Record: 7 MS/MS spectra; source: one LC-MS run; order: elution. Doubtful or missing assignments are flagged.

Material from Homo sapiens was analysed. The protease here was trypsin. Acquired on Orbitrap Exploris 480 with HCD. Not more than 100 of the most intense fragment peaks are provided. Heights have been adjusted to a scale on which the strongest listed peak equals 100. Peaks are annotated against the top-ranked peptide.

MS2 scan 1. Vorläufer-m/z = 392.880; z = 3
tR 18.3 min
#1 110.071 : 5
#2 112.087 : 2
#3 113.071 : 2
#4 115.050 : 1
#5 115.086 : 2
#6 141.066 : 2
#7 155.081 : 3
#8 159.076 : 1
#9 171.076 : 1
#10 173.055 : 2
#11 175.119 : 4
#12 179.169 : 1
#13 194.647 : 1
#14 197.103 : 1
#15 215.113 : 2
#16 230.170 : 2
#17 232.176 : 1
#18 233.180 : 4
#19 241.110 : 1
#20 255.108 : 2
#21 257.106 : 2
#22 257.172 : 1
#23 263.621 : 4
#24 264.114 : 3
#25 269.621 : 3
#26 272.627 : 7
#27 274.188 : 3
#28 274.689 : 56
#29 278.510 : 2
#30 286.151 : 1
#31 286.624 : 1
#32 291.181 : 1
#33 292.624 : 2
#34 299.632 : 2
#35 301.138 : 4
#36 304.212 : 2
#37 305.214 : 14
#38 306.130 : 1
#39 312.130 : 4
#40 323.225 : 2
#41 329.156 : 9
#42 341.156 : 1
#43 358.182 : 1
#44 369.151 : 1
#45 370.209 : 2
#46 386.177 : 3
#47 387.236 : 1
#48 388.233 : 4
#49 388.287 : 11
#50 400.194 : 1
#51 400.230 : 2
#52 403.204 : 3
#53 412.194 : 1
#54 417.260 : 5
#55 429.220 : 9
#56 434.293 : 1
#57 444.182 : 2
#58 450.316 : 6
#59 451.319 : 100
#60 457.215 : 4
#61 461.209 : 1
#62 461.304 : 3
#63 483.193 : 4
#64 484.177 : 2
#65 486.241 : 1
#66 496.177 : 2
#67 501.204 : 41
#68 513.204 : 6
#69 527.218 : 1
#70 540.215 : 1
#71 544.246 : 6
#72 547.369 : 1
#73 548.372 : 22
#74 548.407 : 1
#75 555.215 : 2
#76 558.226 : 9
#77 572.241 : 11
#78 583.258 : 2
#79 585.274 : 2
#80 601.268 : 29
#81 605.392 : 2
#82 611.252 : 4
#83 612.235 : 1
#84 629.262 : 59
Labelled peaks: [(112.09, "immonium R-NH3"), (155.08, "int(GP)"), (173.06, "b2"), (274.69, "y2++"), (286.62, "b6++"), (305.21, "tag ion"), (306.13, "b7-H2O++"), (312.13, "b3-NH3"), (329.16, "b3"), (358.18, "a4"), (369.15, "b4-NH3"), (386.18, "b4"), (400.19, "int(RGDA)"), (434.29, "y1-NH3"), (444.18, "int(DRGD)"), (451.32, "y1"), (483.19, "b5-H2O"), (484.18, "b5-NH3"), (501.20, "b5"), (544.25, "a6"), (548.37, "y2"), (555.22, "b6-NH3"), (572.24, "b6"), (601.27, "a7"), (605.39, "y3"), (611.25, "b7-H2O"), (612.24, "b7-NH3"), (629.26, "b7")]
Candidate sequences:
1) GDRGDAGPK[TMTpro], probability 99%
Monoisotopic mass: 1175.6219 Da
Matched intensity: 72%
Taxon: Homo sapiens
Precursor neutral mass: 1175.618 Da

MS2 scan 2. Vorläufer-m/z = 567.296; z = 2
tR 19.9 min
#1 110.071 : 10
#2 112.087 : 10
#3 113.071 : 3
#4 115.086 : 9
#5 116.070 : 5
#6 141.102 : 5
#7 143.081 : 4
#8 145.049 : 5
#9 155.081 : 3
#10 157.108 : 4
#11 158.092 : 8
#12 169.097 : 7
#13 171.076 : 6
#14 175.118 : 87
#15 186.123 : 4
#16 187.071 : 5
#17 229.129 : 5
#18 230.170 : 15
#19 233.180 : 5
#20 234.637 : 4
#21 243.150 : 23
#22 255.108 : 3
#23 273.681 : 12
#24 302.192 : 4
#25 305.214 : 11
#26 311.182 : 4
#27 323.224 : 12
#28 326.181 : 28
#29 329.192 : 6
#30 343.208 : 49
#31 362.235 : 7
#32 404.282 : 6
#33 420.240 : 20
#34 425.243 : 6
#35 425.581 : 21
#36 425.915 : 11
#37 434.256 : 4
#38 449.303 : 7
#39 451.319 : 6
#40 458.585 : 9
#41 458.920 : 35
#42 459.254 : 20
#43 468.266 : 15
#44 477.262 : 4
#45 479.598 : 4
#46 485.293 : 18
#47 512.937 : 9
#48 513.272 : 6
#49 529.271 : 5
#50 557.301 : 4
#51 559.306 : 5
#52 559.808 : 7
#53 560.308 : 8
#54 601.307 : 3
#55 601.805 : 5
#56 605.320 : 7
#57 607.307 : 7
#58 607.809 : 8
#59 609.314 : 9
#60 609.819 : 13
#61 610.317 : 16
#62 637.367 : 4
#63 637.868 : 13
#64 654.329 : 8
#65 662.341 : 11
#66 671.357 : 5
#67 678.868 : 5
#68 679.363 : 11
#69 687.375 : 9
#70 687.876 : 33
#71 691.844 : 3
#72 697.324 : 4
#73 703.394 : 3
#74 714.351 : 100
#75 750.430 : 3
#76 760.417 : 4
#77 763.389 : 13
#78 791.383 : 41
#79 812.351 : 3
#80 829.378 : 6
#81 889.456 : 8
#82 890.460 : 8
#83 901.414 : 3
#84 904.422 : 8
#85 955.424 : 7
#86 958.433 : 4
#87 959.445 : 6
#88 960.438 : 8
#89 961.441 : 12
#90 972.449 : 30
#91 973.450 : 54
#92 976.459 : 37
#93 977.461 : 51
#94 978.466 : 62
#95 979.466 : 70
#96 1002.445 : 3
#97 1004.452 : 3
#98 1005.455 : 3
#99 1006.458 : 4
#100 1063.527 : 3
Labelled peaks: [(112.09, "immonium R-NH3"), (157.11, "y1-H2O"), (158.09, "y1-NH3"), (175.12, "y1"), (229.13, "y2-NH3"), (305.21, "tag ion"), (326.18, "y3-NH3"), (343.21, "y3"), (420.24, "b1"), (459.25, "b2-H2O"), (477.26, "b2"), (529.27, "y5"), (605.32, "b3"), (662.34, "b4"), (697.32, "y7-NH3"), (714.35, "y7"), (763.39, "a5"), (791.38, "b5")]
Candidate sequences:
1) [TMTpro]-N[Deamidated]GQGEPAR, probability 98%
Monoisotopic mass: 1132.5797 Da
Matched intensity: 32%
Taxon: Homo sapiens
Precursor neutral mass: 1132.577 Da

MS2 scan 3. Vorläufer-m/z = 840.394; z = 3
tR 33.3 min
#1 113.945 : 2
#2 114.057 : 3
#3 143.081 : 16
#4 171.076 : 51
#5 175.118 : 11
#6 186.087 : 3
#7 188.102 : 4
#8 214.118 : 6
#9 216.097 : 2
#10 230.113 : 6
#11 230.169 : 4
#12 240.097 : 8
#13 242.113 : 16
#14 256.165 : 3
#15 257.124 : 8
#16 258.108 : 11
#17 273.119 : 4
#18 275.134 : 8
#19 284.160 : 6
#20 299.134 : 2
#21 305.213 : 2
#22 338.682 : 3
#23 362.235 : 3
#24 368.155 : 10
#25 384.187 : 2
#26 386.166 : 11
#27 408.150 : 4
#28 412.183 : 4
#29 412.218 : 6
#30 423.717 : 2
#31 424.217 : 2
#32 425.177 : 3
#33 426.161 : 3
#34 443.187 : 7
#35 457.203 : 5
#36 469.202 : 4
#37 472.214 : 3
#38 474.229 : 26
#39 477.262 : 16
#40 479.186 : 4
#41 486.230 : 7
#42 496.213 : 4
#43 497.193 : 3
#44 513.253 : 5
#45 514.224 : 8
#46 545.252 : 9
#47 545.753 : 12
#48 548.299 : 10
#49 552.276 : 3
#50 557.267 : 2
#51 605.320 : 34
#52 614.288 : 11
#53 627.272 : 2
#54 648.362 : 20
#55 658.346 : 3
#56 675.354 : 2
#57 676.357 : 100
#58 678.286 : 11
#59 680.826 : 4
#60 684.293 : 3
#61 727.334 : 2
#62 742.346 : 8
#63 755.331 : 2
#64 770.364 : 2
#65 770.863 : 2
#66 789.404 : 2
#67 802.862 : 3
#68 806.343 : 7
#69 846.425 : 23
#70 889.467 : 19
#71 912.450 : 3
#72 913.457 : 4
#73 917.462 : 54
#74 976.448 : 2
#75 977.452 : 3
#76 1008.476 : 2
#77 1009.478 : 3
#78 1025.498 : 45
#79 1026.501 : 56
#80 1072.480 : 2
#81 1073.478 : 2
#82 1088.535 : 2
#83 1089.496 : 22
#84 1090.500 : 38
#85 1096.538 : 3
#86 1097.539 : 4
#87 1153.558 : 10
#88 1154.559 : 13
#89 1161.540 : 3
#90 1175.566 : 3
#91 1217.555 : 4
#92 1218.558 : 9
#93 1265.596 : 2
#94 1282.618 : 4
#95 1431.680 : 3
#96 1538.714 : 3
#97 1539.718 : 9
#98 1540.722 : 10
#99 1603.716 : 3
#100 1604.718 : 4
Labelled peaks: [(175.12, "y1"), (240.10, "int(P[Oxidation]GS-H2O)"), (242.11, "int(GAP[Oxidation])"), (257.12, "int(QGA)"), (258.11, "int(P[Oxidation]GS)"), (273.12, "int(GSQ)"), (284.16, "int(P[Oxidation]GL)"), (299.13, "int(GAP[Oxidation]G)"), (305.21, "tag ion"), (362.24, "b1"), (386.17, "int(P[Oxidation]GSQ)"), (412.18, "int(P[Oxidation]GAP[Oxidation]G)"), (412.22, "int(P[Oxidation]GLQ)"), (443.19, "int(P[Oxidation]GSQG)"), (457.20, "y4-NH3"), (474.23, "y4"), (477.26, "b2"), (513.25, "y10-CH4SO++"), (514.22, "int(P[Oxidation]GSQGA)"), (545.25, "y10++"), (548.30, "b3"), (557.27, "y5-CH4SO"), (605.32, "b4"), (614.29, "y6-CH4SO"), (648.36, "a5"), (658.35, "b5-H2O"), (676.36, "b5"), (678.29, "y6"), (742.35, "y7-CH4SO"), (789.40, "b6"), (806.34, "y7"), (846.43, "b7"), (889.47, "a8"), (912.45, "y9-CH4SO"), (917.46, "b8"), (976.45, "y9"), (1025.50, "y10-CH4SO"), (1026.50, "y10-CH4SO 13C"), (1089.50, "y10"), (1096.54, "y11-CH4SO"), (1097.54, "y11-CH4SO 13C"), (1153.56, "y12-CH4SO"), (1154.56, "y12-CH4SO 13C"), (1217.56, "y12"), (1538.71, "y16-CH4SO")]
Candidate sequences:
1) [TMTpro]-GDAGAP[Oxidation]GAP[Oxidation]GSQGAP[Oxidation]GLQGM[Oxidation]P[Oxidation]GER, probability 75%
Precursor neutral mass: 2518.160 Da

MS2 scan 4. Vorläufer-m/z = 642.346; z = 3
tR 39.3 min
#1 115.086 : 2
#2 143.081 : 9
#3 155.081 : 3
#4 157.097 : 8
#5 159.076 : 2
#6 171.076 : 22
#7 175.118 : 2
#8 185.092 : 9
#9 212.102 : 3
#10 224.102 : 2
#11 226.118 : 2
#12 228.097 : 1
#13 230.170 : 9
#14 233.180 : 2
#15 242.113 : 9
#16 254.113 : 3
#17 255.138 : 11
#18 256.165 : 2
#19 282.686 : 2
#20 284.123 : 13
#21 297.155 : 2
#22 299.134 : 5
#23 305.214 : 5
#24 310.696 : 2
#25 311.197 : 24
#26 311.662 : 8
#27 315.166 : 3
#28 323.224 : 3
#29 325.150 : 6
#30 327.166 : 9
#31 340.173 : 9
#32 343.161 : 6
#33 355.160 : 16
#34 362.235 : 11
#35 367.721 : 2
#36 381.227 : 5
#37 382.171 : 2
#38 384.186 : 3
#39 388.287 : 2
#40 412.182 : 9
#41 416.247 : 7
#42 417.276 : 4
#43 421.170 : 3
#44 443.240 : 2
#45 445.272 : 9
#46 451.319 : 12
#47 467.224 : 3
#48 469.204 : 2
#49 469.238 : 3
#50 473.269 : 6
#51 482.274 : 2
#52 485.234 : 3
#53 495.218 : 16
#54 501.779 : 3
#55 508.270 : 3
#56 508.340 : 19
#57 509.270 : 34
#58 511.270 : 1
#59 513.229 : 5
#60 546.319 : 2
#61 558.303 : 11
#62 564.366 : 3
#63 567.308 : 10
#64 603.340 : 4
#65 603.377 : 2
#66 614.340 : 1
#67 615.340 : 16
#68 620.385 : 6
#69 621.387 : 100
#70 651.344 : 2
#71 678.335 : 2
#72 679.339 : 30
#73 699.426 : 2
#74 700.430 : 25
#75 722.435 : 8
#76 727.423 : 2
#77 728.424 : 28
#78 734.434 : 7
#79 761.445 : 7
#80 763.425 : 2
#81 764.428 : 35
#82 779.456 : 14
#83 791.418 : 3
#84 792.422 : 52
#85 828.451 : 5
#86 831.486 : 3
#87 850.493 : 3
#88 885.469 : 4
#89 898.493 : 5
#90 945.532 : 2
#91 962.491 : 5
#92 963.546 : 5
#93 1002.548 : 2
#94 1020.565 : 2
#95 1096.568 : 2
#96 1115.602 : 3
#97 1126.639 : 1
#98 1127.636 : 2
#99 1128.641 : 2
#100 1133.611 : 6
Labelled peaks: [(143.08, "int(P[Oxidation]G-CO)"), (157.10, "int(P[Oxidation]A-CO)"), (159.08, "int(GT)"), (171.08, "int(P[Oxidation]G)"), (185.09, "int(P[Oxidation]A)"), (242.11, "int(GP[Oxidation]A)"), (284.12, "int(P[Oxidation]GP[Oxidation])"), (299.13, "int(GP[Oxidation]AG)"), (305.21, "tag ion"), (311.20, "y3++"), (343.16, "int(P[Oxidation]AGT)"), (355.16, "int(P[Oxidation]GP[Oxidation]A)"), (362.24, "b1"), (381.23, "y5-H2O++"), (412.18, "int(P[Oxidation]GP[Oxidation]AG)"), (445.27, "b2-CH4SO"), (451.32, "y1"), (473.27, "y7-H2O++"), (482.27, "y7++"), (501.78, "y8-H2O++"), (508.34, "y2"), (509.27, "b2"), (513.23, "int(P[Oxidation]GP[Oxidation]AGT)"), (558.30, "y9-H2O++"), (567.31, "y9++"), (603.38, "y3-H2O"), (615.34, "y10-NH3++"), (621.39, "y3"), (651.34, "a4"), (679.34, "b4"), (722.44, "y4"), (728.42, "b5-CH4SO"), (761.45, "y5-H2O"), (764.43, "a5"), (779.46, "y5"), (792.42, "b5"), (850.49, "y6"), (898.49, "b7-CH4SO"), (945.53, "y7-H2O"), (962.49, "b7"), (963.55, "y7"), (1002.55, "y8-H2O"), (1020.57, "y8"), (1115.60, "y9-H2O"), (1133.61, "y9")]
Candidate sequences:
1) [TMTpro]-GM[Oxidation]P[Oxidation]GLP[Oxidation]GP[Oxidation]AGTP[Oxidation]GK[TMTpro], probability 75%
Precursor neutral mass: 1924.016 Da

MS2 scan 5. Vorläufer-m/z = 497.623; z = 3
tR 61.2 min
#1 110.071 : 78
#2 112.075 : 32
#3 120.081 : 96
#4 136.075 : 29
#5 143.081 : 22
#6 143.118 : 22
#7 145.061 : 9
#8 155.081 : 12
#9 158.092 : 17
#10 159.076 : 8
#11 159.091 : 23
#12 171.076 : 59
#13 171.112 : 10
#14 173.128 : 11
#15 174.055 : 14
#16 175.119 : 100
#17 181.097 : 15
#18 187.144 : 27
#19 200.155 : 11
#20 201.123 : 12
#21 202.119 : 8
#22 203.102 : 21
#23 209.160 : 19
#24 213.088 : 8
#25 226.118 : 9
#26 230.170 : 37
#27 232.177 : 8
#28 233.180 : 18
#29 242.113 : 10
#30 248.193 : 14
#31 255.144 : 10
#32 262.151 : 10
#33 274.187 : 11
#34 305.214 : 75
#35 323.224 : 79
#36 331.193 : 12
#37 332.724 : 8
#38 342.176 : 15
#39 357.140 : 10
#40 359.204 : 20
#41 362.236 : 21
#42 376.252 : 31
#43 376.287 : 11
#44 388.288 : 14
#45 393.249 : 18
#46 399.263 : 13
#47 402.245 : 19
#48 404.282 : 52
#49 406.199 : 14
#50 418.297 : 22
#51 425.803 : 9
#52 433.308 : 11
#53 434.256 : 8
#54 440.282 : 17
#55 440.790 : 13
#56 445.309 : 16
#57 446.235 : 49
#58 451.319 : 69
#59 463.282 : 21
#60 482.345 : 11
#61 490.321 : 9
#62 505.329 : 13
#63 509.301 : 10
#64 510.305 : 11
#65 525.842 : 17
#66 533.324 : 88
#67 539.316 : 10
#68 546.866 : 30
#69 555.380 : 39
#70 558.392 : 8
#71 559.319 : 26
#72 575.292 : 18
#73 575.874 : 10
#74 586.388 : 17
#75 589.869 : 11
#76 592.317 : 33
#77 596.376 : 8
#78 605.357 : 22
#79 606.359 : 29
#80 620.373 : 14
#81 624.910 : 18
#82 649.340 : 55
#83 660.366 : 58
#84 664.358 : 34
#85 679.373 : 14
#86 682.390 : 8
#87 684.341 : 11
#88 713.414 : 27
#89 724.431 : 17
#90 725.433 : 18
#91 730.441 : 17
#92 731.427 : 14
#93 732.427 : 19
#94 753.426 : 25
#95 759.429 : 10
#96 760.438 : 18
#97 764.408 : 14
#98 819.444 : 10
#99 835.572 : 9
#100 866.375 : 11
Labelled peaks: [(158.09, "y1-NH3"), (175.12, "y1"), (262.15, "y2"), (305.21, "tag ion"), (342.18, "y3-NH3"), (359.20, "y3"), (376.29, "a1"), (404.28, "b1"), (446.24, "y4"), (505.33, "a2"), (533.32, "b2"), (559.32, "y5"), (660.37, "y6"), (713.41, "b4-H2O"), (731.43, "b4"), (732.43, "b4 13C"), (759.43, "y7"), (760.44, "y7 13C")]
Candidate sequences:
1) [TMTpro]-VEPTVTISPSR as its M+1 isotope, probability 99%
Monoisotopic mass: 1488.8472 Da
Matched intensity: 27%
Precursor neutral mass: 1489.847 Da (M+1 peak)

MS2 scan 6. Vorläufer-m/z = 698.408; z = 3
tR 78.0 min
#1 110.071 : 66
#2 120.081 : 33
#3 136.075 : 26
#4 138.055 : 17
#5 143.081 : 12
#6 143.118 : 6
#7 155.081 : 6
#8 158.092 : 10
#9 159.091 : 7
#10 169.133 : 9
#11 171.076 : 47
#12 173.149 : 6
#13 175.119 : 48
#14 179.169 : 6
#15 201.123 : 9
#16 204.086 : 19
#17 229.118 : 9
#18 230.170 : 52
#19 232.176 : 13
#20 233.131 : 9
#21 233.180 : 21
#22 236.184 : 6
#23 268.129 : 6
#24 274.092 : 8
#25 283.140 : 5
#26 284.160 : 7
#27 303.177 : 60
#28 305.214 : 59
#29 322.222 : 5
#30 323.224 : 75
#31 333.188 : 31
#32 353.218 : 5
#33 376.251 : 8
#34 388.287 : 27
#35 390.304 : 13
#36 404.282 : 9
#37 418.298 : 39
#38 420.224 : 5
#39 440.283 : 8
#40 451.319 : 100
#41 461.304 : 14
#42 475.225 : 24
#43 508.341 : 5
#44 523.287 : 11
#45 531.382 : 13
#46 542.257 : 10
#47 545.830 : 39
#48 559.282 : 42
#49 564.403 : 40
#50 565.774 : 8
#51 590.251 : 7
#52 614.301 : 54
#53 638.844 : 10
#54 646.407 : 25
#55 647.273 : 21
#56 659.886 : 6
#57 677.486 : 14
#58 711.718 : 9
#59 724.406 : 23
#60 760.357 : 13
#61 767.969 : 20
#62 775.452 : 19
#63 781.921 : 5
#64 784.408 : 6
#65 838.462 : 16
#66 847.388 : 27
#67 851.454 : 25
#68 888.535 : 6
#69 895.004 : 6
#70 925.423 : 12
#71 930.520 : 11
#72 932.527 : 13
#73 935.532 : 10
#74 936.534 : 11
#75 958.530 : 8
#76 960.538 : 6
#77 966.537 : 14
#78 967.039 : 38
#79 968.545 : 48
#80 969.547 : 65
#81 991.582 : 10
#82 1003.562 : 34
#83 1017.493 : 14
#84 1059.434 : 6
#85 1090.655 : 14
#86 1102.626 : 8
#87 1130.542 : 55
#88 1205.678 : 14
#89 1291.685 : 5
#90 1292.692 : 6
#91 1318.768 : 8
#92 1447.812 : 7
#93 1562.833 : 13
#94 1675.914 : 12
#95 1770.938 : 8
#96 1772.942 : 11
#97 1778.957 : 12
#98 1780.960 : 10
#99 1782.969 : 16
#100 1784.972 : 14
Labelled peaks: [(158.09, "y1-NH3"), (175.12, "y1"), (305.21, "tag ion"), (333.19, "y3"), (390.30, "a1"), (418.30, "b1"), (531.38, "b2"), (542.26, "y5-NH3"), (545.83, "y7++"), (559.28, "y5"), (646.41, "b3"), (659.89, "y9++"), (724.41, "y10++"), (767.97, "b8++"), (775.45, "b4"), (781.92, "y11++"), (838.46, "y12++"), (888.54, "b5"), (991.58, "y6"), (1003.56, "b6"), (1090.66, "y7"), (1102.63, "b7"), (1205.68, "y8"), (1318.77, "y9"), (1447.81, "y10"), (1562.83, "y11"), (1675.91, "y12")]
Candidate sequences:
1) [TMTpro]-IIDELN[Deamidated]VK[TMTpro]PEGTR, probability 99%
Monoisotopic mass: 2092.2025 Da
Matched intensity: 28%
Taxon: Homo sapiens
Precursor neutral mass: 2092.202 Da

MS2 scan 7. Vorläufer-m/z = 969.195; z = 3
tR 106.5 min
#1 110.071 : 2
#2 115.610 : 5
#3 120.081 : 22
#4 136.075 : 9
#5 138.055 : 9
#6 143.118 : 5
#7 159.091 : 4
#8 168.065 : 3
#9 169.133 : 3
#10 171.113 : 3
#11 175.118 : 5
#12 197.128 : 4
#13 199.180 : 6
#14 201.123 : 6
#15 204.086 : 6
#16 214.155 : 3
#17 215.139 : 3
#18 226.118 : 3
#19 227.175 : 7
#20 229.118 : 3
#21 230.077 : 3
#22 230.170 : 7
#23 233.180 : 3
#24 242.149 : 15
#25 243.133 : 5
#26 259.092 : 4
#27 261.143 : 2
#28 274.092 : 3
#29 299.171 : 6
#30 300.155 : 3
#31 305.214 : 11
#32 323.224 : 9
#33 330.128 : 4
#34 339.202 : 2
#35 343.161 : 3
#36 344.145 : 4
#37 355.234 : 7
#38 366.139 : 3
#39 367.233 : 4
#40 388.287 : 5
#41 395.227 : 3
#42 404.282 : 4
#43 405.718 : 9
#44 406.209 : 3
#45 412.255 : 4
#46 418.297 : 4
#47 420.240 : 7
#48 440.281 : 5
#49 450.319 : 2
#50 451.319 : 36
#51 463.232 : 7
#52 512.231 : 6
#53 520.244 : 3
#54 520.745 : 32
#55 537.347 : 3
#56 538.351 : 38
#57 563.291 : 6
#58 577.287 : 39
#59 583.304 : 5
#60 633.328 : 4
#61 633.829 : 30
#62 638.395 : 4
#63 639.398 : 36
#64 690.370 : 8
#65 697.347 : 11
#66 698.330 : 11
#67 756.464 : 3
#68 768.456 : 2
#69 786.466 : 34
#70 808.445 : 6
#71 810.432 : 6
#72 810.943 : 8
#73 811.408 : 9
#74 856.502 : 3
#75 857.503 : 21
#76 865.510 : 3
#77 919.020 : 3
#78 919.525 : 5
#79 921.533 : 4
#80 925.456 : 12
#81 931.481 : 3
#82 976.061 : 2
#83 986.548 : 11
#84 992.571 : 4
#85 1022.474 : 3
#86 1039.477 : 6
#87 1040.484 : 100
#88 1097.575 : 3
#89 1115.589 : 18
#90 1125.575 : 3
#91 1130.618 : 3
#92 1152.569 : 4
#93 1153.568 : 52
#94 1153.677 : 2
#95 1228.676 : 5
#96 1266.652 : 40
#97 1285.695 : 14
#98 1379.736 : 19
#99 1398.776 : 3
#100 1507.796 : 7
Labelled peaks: [(120.08, "immonium F"), (136.08, "immonium Y"), (143.12, "int(LG-CO)"), (171.11, "int(LG)"), (199.18, "int(IL-CO)"), (201.12, "int(LN[Deamidated]-CO)"), (214.16, "int(LQ-CO)"), (215.14, "int(IE-CO)"), (227.18, "int(IL)"), (229.12, "int(LN[Deamidated])"), (242.15, "int(LQ)"), (243.13, "int(IE)"), (259.09, "int(EE)"), (299.17, "int(QLG)"), (300.16, "int(GIE)"), (305.21, "tag ion"), (330.13, "int(EEA)"), (343.16, "int(NLN[Deamidated])"), (344.15, "int(LN[Deamidated]D)"), (355.23, "int(LLQ)"), (412.26, "int(LQLG)"), (420.24, "b1"), (451.32, "y1"), (538.35, "y2"), (583.30, "b2"), (639.40, "y3"), (697.35, "b3"), (768.46, "y4-H2O"), (786.47, "y4"), (810.43, "b4"), (857.50, "y5"), (925.46, "b5"), (986.55, "y6"), (1022.47, "b6-H2O"), (1040.48, "b6"), (1097.58, "y7-H2O"), (1115.59, "y7"), (1125.58, "a7"), (1153.57, "b7"), (1228.68, "y8"), (1266.65, "b8"), (1285.70, "y9"), (1379.74, "b9"), (1398.78, "y10"), (1507.80, "b10")]
Candidate sequences:
1) [TMTpro]-DYNLN[Deamidated]DILLQLGIEEAFTSK[TMTpro], probability 85%
2) [TMTpro]-DYN[Deamidated]LNDILLQLGIEEAFTSK[TMTpro], probability 10%
Positional isomers that this scan does not fully resolve.
Monoisotopic mass: 2904.5618 Da
Matched intensity: 65%
Taxon: Homo sapiens
Precursor neutral mass: 2904.563 Da